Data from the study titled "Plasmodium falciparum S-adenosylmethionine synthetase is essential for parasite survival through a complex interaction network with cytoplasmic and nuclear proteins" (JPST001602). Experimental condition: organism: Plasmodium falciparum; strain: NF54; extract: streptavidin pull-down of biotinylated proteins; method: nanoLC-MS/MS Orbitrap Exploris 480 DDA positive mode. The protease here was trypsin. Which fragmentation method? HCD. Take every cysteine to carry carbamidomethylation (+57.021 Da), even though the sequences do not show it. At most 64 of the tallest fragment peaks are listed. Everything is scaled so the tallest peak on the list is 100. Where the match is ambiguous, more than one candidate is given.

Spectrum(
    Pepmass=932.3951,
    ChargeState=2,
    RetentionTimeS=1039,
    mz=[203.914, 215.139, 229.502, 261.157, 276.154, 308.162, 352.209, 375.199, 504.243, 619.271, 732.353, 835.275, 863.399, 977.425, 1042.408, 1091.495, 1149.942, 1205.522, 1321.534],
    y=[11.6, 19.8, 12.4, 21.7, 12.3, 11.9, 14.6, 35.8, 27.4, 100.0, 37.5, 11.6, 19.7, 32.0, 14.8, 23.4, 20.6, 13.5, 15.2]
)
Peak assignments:
261.157,y2
375.199,y3
504.243,y4
619.271,y5
732.353,y6
863.399,y7
977.425,y8
1091.495,y9
1205.522,y10
Best match: LSDDNNNNNMIDENNK
Match confidence: 0.99
PTMs: none
Precursor error: +3.0 ppm
Explained intensity: 68%
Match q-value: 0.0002
Neutral mass: 1862.776 Da
Order not shown by the fragments: L1-N6, N15-K16